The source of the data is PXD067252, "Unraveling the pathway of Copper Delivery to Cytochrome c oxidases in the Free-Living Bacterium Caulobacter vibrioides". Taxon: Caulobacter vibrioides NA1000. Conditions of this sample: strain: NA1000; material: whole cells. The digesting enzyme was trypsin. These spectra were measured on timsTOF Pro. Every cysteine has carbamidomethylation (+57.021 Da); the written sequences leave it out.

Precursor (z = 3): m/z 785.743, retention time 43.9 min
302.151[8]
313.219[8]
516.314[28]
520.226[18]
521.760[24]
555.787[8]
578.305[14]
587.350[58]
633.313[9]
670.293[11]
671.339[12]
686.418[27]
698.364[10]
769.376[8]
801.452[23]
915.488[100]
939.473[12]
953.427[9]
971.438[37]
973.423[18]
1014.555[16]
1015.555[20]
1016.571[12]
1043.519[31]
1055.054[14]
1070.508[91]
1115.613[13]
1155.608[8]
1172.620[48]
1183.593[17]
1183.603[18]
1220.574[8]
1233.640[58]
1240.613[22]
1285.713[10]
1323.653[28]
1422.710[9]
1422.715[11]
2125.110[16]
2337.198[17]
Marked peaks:
915.49: y8+
1070.51: b10+
587.35: y5+
1172.62: y11+
971.44: b9+
516.31: y4+
1323.65: b13-H2O+
686.42: y6+
801.45: y7+
1240.61: b12+
1015.56: y9+ isotope
1183.59: b11+
2125.11: y20+
1014.56: y9+
578.31: y11-NH3++
1115.61: y10+
671.34: b13++
1422.72: b14-H2O+
1285.71: y12+
953.43: b9-H2O+
769.38: b15-NH3++
1155.61: y11-NH3+
302.15: b3+
Likeliest peptide: MVAVTHMSNVLGTVNDVAEIVR, near certain
Modifications: none
Monoisotopic mass: 2354.2086 Da
Bond coverage: 12 of 21
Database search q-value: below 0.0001
Observed mass: 2354.207 Da
Residues whose order the peaks leave open: M1-V2, V4-N9, E19-R22